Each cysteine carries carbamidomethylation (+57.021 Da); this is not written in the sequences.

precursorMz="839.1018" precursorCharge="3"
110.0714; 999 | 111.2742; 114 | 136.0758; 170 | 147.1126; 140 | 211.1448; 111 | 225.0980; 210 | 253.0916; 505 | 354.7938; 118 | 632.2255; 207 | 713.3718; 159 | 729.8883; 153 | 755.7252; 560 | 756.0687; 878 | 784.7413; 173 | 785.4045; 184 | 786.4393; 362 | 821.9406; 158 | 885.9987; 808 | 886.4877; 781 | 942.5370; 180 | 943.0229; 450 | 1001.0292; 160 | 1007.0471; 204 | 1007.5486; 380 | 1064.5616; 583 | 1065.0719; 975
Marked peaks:
mz,ion
147.11,y1 +K
886.00,y14²⁺
942.54,y15²⁺ +L
1007.05,y16²⁺ +E
1064.56,y17²⁺ +D
784.74,y19³⁺ +SH
632.23,b5
110.07,Imm-H
136.08,Imm-Y
1007.55,y16²⁺+i
1065.07,y17²⁺+i
Putative IDs:
#1 YSHDELSILVPLQQCCRIRK - very likely, 90%
Monoisotopic mass: 2514.2835 Da
Precursor mass error: +0.0 ppm
Matched intensity: 50%
Observed mass: 2514.284 Da
Order not shown by the fragments: S2-H3, S7-R19

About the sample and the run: Species of origin: Homo sapiens. Sample conditions: strain: HepG2; material: cells; genotype: FLAG-tagged Fam20C overexpression; extract: anti-FLAG immunoprecipitation, in-gel digest. The peptides result from digestion with trypsin. Acquisition details: instrument Q Exactive, fragmentation HCD.